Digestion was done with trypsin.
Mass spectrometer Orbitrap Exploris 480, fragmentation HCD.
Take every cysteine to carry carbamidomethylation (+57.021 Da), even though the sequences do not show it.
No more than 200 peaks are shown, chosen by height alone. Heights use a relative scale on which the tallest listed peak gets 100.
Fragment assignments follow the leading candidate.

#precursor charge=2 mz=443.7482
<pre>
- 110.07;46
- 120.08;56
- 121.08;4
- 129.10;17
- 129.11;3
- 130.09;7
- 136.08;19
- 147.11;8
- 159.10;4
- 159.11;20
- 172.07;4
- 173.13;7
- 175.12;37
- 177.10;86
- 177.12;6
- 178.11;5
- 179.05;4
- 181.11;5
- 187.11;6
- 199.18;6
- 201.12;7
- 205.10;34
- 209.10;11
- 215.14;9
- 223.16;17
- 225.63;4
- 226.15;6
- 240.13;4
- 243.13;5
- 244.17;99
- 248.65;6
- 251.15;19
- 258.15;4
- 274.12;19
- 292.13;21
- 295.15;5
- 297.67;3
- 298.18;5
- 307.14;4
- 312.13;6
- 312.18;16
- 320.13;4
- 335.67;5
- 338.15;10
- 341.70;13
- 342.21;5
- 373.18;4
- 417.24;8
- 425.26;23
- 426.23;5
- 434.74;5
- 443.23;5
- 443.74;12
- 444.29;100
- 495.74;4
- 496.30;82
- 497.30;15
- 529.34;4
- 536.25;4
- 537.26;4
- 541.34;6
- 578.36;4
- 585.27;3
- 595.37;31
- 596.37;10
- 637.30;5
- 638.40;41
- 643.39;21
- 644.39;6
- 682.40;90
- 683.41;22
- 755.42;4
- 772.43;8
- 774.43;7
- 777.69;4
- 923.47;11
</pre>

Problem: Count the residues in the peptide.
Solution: 8 residues.

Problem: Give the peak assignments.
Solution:
175.12  y_1
312.18  y_2
425.26  y_3
496.30  y_4
248.65  y_4(2+)
595.37  y_5
298.18  y_5(2+)
682.40  y_6
341.70  y_6(2+)
205.10  b_2
292.13  b_3
295.15  y_2-NH3
274.12  b_3-H2O
373.18  b_4-H2O
177.10  a_2
434.74  precursor-H2O(2+)
159.11  int SV-CO
187.11  int SV
223.16  int LH-CO
240.13  int SVA-H2O
251.15  int LH
258.15  int SVA
110.07  immonium H
120.08  immonium F
129.11  immonium R
121.08  immonium F M+1
178.11  a_2 M+1
342.21  y_6(2+) M+1
497.30  y_4 M+1
596.37  y_5 M+1
683.41  y_6 M+1

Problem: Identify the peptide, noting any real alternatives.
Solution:
  GFSVALHR: 99%

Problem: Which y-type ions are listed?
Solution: y1, y2, y3, y4, y5 and y6.

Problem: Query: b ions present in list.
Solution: b2 and b3.